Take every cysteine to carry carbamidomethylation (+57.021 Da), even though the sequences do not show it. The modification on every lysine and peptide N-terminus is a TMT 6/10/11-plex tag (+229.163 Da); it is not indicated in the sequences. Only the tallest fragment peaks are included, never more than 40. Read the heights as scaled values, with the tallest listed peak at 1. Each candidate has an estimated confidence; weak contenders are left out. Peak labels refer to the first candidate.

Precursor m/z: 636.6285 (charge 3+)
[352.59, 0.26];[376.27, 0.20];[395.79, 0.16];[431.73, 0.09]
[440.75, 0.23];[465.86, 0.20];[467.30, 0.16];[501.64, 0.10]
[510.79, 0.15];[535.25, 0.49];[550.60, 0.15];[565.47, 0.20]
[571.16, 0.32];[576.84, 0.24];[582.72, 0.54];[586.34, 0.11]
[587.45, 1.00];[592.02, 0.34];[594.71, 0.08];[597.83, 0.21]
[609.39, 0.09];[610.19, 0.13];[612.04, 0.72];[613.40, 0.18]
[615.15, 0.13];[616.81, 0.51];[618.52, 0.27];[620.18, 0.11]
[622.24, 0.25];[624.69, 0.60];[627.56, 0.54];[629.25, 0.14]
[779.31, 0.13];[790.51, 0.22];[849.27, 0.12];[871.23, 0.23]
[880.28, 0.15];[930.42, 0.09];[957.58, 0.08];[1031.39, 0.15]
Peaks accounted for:
- 622.24: y6
- 790.51: y8 +PA
- 395.79: y8^2+
- 957.58: y9 +S(ph)
- 565.47: y11^2+ +TA
- 779.31: b5
- 880.28: b6 +T
- 930.42: y10-98
- 465.86: y10-98^2+
- 1031.39: y11-98
- 510.79: b8-98^2+
- 594.71: b10-98^2+
- 535.25: y5 or b3
Suggested sequence: SAM(ox)PFTAS(ph)PASSTTAR
Certainty: 85%
Mass error: -3.3 ppm | Intensity explained: 24% | Cleavages seen: 5 of 15 | Protein's organism: Homo sapiens | Precursor neutral mass: 1906.864 Da

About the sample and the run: This sample is of Homo sapiens origin. Nuclear/cytosolic fractionation; LysC/trypsin digestion, TMT labelling and pooling, Fe-NTA phosphopeptide enrichment, high-pH reversed-phase fractionation (6 fractions); nanoLC on Accucore150 C18, Orbitrap Fusion Lumos, SPS-MS3 TMT. Peptides were generated by digestion with trypsin. The instrument was Orbitrap Fusion Lumos, and the fragmentation method was CID. The fragment scans are low resolution (about ±0.5 m/z).